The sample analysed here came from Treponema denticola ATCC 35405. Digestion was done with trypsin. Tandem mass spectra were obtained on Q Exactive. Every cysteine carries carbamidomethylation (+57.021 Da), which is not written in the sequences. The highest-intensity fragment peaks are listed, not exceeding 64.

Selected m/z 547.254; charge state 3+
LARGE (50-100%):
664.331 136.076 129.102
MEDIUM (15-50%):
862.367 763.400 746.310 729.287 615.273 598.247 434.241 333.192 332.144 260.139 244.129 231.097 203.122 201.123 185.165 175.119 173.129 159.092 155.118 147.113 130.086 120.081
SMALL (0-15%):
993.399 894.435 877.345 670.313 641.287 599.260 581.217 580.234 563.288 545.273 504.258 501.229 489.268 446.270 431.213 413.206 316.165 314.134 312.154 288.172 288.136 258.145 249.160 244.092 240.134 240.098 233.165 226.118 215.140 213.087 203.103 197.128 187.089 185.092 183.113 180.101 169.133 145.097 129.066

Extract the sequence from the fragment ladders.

Precursor m/z 547.254 at 3+ works out to 1638.740 Da neutral mass.

The y ions, taken from the C-terminus, build up from water plus a proton (19.018):
y1 147.113: +128.095 = K
y2 333.192: +186.079 = W
y3 434.241: +101.049 = T
y4 563.288: +129.047 = E
y5 664.331: +101.043 = T
y6 763.400: +99.069 = V
y7 894.435: +131.035 = M
Spacing between the final y ion and MH+: 745.31 = an open gap

For the b series, read from the N-terminus and start from a proton (1.007):
b2 244.129: +243.122 = a gap consistent with D + K, or R + S
b4 501.229: +257.100 = a gap consistent with A + W, or C(+57.02) + P, or E + Q
b5 615.273: +114.044 = N
b6 746.310: +131.037 = M
b7 877.345: +131.035 = M

Result: <gap 243.122><gap 257.100>NMMVTETWK, incomplete where a mass is shown.

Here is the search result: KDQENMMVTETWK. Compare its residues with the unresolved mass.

The gap of 243.122 is KD, calculated 243.122.
The gap of 257.100 is QE, calculated 257.101.
Peptide mass: 1638.738 Da (calculated).

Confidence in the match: 99%
Identified fragments:
y1-H2O: 129.102
y1-NH3: 130.086
y1: 147.113
immonium W: 159.092
b2-H2O: 226.118
b2: 244.129
internal TET-H2O: 314.134
y2-NH3: 316.165
internal TET: 332.144
y2: 333.192
internal VTET: 431.213
y3: 434.241
b4: 501.229
y4-H2O: 545.273
y4: 563.288
b5-NH3: 598.247
b5: 615.273
y5: 664.331
b6-NH3: 729.287
b6: 746.310
y6: 763.400
b7: 877.345
y7: 894.435